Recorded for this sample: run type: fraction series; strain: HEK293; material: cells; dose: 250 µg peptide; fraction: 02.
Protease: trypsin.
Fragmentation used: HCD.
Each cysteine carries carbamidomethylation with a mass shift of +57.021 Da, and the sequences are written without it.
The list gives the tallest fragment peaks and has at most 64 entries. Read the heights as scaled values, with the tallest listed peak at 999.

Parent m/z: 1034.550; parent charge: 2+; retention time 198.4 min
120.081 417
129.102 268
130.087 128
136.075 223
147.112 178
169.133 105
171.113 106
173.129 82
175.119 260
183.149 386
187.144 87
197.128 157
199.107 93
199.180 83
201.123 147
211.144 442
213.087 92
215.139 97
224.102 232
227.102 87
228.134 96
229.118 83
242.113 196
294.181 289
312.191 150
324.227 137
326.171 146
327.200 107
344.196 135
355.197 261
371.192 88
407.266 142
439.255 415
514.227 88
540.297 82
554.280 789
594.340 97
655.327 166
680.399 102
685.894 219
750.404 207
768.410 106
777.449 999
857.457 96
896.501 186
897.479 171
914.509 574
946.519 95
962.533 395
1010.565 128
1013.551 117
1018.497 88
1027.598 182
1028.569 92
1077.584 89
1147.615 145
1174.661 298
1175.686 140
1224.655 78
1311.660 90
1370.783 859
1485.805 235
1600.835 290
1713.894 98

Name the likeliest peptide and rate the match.
[Carbamyl]-TPLLDDPVFIHPSSVLFK
Match confidence: 99%
Close rivals: none in contention

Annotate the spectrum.
imm(F) 120.081, y1-18 129.102, y1-17 130.087, y1 147.112, PV-28 internal 169.133, PL-28 internal 183.149, PV internal 197.128, LD-28 internal 201.123, PL internal 211.144, DP internal 213.087, b2-18 224.102, LD internal 229.118, b2 242.113, y2 294.181, PLL internal 324.227, a3 327.200, PVF internal 344.196, b3 355.197, PSSV internal 371.192, y3 407.266, PLLD internal 439.255, PLLDD internal 554.280, PVFIH internal 594.340, y6 680.399, y12^2 685.894, y7 777.449, y15^2 857.457, y8-18 896.501, y8-17 897.479, y8 914.509, y17^2 962.533, y9-17 1010.565, y9 1027.598, y10 1174.661, y12 1370.783, y13 1485.805, y14 1600.835

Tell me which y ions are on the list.
y1, y2, y3, y6, y7, y8, y9, y10, y12, y13, y14, y15 and y17.

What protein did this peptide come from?
Probable ATP-dependent RNA helicase DHX37 (DHX37, Q8IY37), residues 957 to 974.

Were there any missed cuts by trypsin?
Missed cleavages: none.

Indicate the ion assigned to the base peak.
The annotation at m/z 777.449 is y7, which stands for the last 7 residues (PSSVLFK), charge 1+.